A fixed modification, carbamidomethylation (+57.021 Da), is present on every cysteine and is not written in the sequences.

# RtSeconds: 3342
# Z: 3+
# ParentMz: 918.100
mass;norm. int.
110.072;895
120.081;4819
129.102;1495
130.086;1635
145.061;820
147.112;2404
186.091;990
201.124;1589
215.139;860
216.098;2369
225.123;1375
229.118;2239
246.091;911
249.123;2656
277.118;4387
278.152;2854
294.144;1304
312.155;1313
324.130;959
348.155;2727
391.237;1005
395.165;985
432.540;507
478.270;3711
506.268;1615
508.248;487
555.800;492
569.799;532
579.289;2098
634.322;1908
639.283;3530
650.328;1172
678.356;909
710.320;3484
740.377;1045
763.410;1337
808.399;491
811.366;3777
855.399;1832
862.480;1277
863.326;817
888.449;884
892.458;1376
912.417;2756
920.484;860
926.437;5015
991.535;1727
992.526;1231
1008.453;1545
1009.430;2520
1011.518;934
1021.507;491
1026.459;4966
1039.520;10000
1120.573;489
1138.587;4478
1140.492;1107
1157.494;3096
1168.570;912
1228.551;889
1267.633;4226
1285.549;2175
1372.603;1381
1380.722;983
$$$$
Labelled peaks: 147.112 = y(1)+ +K, 278.152 = y(2)+ +M, 391.237 = y(3)+ +L, 478.270 = y(4)+ +S, 1026.459 = y(9)+, 1157.494 = y(10)+ +M, 1228.551 = y(11)+ +A, 1285.549 = y(12)+ +G, 1372.603 = y(13)+ +S, 277.118 = b(2)+ +FE, 348.155 = b(3)+ +A, 740.377 = b(7)+, 855.399 = b(8)+ +D, 926.437 = b(9)+ +A, 1039.520 = b(10)+ +L, 1138.587 = b(11)+ +V, 569.799 = b(11)++, 1267.633 = b(12)+ +E, 634.322 = b(12)++, 1380.722 = b(13)+ +L, 129.102 = y(1)-H2O+, 130.086 = y(1)-NH3+, 1008.453 = y(9)-H2O+, 1009.430 = y(9)-NH3+, 1021.507 = b(10)-H2O+, 1120.573 = b(11)-H2O+, 249.123 = a(2)+, 912.417 = precursor-NH3+++, 145.061 = internal SG, 201.124 = internal LS, 216.098 = internal SGA, 229.118 = internal VE, 324.130 = internal AHD, 395.165 = internal AAHD, 110.072 = imm. H, 120.081 = imm. F
Ranking:
1. FEALAAHDALVELSGAMN[Deamidated]TTACSLMK [99%]
Mods: deamidation on N18 | Calculated mass: 2751.2918 Da | Intensity explained: 70% | Cleavages seen: 17 of 25 | Protein match: Fumarate hydratase, mitochondrial (FH, P07954) | Position in protein: 312-337 | Species: Homo sapiens | Observed mass: 2751.278 Da

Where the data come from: Sample organism: Homo sapiens. The peptides result from digestion with trypsin. Precursors were fragmented using HCD.